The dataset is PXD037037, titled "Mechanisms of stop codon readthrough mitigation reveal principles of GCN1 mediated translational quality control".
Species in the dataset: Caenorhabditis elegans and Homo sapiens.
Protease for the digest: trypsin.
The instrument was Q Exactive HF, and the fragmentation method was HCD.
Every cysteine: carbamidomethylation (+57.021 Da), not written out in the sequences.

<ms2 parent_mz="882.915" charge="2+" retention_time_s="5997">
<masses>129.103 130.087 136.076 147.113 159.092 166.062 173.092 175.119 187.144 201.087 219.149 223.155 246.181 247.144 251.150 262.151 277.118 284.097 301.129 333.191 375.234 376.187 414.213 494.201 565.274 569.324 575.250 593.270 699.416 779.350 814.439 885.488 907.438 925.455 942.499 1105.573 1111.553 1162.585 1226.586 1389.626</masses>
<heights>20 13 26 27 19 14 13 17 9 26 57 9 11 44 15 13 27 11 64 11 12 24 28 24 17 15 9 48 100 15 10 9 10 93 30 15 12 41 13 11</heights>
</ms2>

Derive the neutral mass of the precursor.
Taking the proton mass 1.00728 off the m/z and then multiplying by 2 gives 1763.815 Da.

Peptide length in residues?
Its length is 16 residues.

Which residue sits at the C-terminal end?
Arginine, symbol R.

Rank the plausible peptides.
{"AETDWGYGADPQVISR": "very high, 99%"}

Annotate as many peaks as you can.
y6 = 699.42, y11 = 1162.59, y9 = 942.50, imm Y = 136.08, b2 = 201.09, imm W = 159.09, y1 = 175.12, y10 = 1105.57, a2 = 173.09, y2 = 262.15, y3 = 375.23, y7 = 814.44, y8 = 885.49